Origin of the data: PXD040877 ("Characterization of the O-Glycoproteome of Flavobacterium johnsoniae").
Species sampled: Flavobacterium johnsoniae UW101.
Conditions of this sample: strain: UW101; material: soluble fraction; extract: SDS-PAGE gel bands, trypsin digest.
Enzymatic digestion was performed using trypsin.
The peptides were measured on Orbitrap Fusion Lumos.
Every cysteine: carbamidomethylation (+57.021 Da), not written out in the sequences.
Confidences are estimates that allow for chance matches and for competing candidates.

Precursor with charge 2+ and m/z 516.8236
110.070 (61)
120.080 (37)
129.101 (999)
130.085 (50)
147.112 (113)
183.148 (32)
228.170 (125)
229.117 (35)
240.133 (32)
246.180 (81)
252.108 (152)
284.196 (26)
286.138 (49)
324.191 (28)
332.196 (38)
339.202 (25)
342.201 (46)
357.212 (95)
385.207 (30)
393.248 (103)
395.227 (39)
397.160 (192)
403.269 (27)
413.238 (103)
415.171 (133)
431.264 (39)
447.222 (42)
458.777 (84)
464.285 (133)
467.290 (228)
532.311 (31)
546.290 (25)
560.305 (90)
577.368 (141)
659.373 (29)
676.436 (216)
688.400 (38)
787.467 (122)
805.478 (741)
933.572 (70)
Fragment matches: imm F (120.080); y1-18 (129.101); y1-17 (130.085); y1 (147.112); b2 (228.170); int. EV (229.117); y2 (246.180); int. VIA (284.196); int. EVI-18 (324.191); int. IAF (332.196); b3-18 (339.202); int. EVI (342.201); b3 (357.212); y3 (393.248); int. EVIA (413.238); int. VIAF (431.264); y8-17(2+) (458.777); y4 (464.285); y8(2+) (467.290); y5 (577.368); y6 (676.436); b7 (787.467); y7 (805.478); y8 (933.572)
Best hit: VKEVIAFVK (confident)
Modified residues: none; Theoretical neutral mass: 1031.6379 Da; Cleavages seen: 8 of 8; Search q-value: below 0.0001; Source protein: Polyprenyl synthetase (Fjoh_1784, A5FJ08); Residues the ladder does not order: none